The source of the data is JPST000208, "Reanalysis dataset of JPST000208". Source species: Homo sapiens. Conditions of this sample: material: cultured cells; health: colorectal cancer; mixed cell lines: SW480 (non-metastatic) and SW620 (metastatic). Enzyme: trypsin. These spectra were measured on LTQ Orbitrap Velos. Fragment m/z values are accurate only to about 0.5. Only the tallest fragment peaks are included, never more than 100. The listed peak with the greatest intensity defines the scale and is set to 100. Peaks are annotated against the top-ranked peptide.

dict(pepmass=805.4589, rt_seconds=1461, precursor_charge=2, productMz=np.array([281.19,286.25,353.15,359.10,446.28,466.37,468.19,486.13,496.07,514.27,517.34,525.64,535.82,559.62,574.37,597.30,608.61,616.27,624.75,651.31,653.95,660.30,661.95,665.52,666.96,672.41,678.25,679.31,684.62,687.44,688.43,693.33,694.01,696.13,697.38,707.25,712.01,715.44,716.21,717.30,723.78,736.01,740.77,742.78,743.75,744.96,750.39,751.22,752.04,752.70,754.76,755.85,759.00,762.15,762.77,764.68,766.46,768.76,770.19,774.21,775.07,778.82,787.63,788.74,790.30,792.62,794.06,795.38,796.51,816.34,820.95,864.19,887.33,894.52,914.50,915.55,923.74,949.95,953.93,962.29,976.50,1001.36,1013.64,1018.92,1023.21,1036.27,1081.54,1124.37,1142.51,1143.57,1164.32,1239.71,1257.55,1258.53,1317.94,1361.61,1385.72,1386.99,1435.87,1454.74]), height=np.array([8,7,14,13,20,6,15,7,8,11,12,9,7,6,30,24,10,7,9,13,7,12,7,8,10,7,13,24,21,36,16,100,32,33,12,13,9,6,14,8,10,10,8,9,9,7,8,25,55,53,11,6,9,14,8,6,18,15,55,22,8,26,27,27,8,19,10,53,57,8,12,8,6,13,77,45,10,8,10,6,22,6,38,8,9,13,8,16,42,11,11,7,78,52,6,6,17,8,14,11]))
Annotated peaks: 359.10: y3, 446.28: y4, 574.37: y5, 687.44: y6, 914.50: y8, 1013.64: y9, 1142.51: y10, 1257.55: y11, 1385.72: y12, 693.33: y12^2+, 762.15: y13^2+, 353.15: b3, 468.19: b4, 597.30: b5, 696.13: b6, 795.38: b7, 1435.87: b13, 1239.71: y11-18, 678.25: b6-18, 679.31: b6-17, 796.51: parent-18^2+, 688.43: y6 isotope, 915.55: y8 isotope, 1143.57: y10 isotope, 1258.53: y11 isotope
Leading candidate: SHKDEVVKIQSLAR
Probability correct: 0.99
Modifications: none
Chemical formula: C69H120N22O22
Mass error: +5.3 ppm
Matched intensity: 47%
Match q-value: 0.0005
Organism: Homo sapiens
Order not shown by the fragments: L12-A13